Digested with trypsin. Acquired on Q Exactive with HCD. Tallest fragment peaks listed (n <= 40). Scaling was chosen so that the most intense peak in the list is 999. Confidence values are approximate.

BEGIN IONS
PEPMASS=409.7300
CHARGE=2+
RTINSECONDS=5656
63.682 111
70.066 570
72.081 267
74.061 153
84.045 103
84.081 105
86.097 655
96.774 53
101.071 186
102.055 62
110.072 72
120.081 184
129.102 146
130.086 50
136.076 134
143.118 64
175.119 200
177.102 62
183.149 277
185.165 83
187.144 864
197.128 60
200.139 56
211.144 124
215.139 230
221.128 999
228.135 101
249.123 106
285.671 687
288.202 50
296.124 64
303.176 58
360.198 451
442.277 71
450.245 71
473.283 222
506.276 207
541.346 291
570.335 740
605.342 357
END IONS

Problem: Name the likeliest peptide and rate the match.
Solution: TFPLGAGR [99%]

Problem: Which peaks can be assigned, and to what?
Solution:
- 175.119: y1+
- 303.176: y3+
- 360.198: y4+
- 473.283: y5+
- 570.335: y6+
- 285.671: y6++
- 249.123: b2+
- 74.061: a1+
- 221.128: a2+
- 183.149: PL-CO internal
- 211.144: PL internal
- 70.066: imm. P
- 86.097: imm. L/I
- 120.081: imm. F

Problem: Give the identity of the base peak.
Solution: The signal at m/z 221.128 corresponds to a2+, namely the first 2 residues (TF), charge 1+, minus CO.

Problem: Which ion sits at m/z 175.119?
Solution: Peak m/z 175.119 -> y1+: the last residue (R), charge 1+.

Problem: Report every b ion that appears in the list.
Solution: b2.

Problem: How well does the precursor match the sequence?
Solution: The expected m/z is 409.7296, making the error +1.0 ppm.